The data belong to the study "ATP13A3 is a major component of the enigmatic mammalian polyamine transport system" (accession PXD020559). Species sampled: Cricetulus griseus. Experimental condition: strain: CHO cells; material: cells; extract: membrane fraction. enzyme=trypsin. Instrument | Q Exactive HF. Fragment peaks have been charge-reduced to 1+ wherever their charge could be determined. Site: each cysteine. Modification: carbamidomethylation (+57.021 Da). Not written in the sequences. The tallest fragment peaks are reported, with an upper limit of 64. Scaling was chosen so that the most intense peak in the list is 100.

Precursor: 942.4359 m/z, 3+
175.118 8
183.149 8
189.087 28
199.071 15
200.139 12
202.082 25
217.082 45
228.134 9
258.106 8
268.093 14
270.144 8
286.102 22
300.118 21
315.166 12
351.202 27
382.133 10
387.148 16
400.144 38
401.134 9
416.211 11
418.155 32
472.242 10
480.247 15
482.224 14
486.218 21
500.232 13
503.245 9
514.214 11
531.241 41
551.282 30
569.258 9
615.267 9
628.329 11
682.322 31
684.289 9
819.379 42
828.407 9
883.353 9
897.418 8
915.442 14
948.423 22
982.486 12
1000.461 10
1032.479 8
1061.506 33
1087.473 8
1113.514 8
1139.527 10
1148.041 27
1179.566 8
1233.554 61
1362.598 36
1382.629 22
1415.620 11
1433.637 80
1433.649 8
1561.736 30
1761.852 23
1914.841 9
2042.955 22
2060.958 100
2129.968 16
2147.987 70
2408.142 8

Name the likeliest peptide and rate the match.
DTSNIFSPSDSLKAEGDIEHMAEGFK (confidence 99%)

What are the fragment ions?
351.202,y(3)+
480.247,y(4)+
551.282,y(5)+
682.322,y(6)+
819.379,y(7)+
948.423,y(8)+
1061.506,y(9)+
1233.554,y(11)+
1362.598,y(12)+
1433.637,y(13)+
1561.736,y(14)+
1761.852,y(16)+
2060.958,y(19)+
2147.987,y(20)+
1148.041,y(21)++
2408.142,y(22)+
217.082,b(2)+
418.155,b(4)+
531.241,b(5)+
1415.620,y(13)-H2O+
2042.955,y(19)-H2O+
2129.968,y(20)-H2O+
1139.527,y(21)-NH3++
199.071,b(2)-H2O+
286.102,b(3)-H2O+
400.144,b(4)-H2O+
401.134,b(4)-NH3+
514.214,b(5)-NH3+
189.087,a(2)+
503.245,a(5)+
200.139,int KA
202.082,int SN
228.134,int NI
258.106,int AEG
300.118,int PSD
315.166,int SNI
387.148,int SPSD
416.211,int TSNI
500.232,int PSDSL
628.329,int PSDSLK

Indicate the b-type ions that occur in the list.
b2, b4 and b5.

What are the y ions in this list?
y3, y4, y5, y6, y7, y8, y9, y11, y12, y13, y14, y16, y19, y20, y21 and y22.

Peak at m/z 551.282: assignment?
The ion at m/z 551.282 is y(5)+, corresponding to the last 5 residues (AEGFK), charge 1+.